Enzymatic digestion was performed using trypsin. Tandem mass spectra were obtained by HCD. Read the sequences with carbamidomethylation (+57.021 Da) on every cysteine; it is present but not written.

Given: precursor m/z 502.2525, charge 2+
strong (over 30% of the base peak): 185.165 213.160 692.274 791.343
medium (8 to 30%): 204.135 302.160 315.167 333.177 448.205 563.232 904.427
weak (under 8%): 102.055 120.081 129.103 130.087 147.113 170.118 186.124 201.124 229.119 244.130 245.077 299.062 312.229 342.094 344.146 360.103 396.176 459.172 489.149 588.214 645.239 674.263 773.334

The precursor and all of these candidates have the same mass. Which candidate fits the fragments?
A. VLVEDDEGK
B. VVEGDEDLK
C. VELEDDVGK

A
Match counts for b and y ions: 11 for A, 2 for B and 4 for C.

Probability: 0.99
What each peak is: 147.113 y1, 204.135 y2, 333.177 y3, 448.205 y4, 563.232 y5, 692.274 y6, 791.343 y7, 396.176 y7^2, 904.427 y8, 213.160 b2, 312.229 b3, 129.103 y1-H2O, 130.087 y1-NH3, 186.124 y2-H2O, 315.167 y3-H2O, 674.263 y6-H2O, 773.334 y7-H2O, 185.165 a2, 201.124 int. VE-CO, 229.119 int. VE, 245.077 int. ED, 342.094 int. EDD-H2O, 344.146 int. VED, 360.103 int. EDD, 459.172 int. VEDD, 489.149 int. EDDE, 102.055 imm E